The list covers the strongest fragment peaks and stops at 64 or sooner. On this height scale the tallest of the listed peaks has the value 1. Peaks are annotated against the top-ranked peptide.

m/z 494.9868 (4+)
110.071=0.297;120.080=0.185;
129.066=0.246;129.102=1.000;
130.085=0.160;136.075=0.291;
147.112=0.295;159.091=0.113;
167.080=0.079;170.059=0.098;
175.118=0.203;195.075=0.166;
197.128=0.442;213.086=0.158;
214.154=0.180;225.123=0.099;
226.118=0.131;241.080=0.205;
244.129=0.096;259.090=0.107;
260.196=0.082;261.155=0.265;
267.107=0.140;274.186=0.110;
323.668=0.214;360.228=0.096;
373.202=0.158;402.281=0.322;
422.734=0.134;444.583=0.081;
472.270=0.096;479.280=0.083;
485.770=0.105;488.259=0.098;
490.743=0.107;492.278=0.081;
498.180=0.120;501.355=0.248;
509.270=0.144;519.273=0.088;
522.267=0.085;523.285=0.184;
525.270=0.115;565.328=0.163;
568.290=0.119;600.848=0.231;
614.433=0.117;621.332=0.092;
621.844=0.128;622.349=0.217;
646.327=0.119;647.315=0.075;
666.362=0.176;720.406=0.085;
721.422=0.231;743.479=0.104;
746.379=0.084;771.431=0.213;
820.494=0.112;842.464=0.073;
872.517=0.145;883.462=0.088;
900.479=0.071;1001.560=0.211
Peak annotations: 175.12 -> y1; 274.19 -> y2; 402.28 -> y3; 501.36 -> y4; 614.43 -> y5; 743.48 -> y6; 872.52 -> y7; 1001.56 -> y8; 565.33 -> y9(2+); 600.85 -> y10(2+); 666.36 -> y11(2+); 444.58 -> y11(3+); 241.08 -> b2; 492.28 -> y8-H2O(2+); 213.09 -> a2
Peptide matches:
1. [Gln->pyro-Glu]-QEEEM[Oxidation]MAKEEELVKVR (prob. 80%)
2. [Gln->pyro-Glu]-QEEEMM[Oxidation]AKEEELVKVR (prob. 15%)
The peaks do not settle the modification site.
Source protein: Myosin-9 (MYH9, P35579)
Protein positions: 843-858
Observed mass: 1975.918 Da
Probably co-isolated: QIGVEHVVVYVNK (3+), giving 147.11 -> y1; 261.16 -> y2; 523.29 -> y4; 622.35 -> y5; 721.42 -> y6; 820.49 -> y7

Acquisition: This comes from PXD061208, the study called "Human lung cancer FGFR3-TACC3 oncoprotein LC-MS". The material is from Homo sapiens. Conditions of this sample: strain: A549; material: cell lysate immunoprecipitate; genotype: FGFR3 overexpression; extract: anti-FLAG immunoprecipitation. Cleavage enzyme: trypsin. How were the spectra acquired? On Orbitrap Exploris 480, using HCD.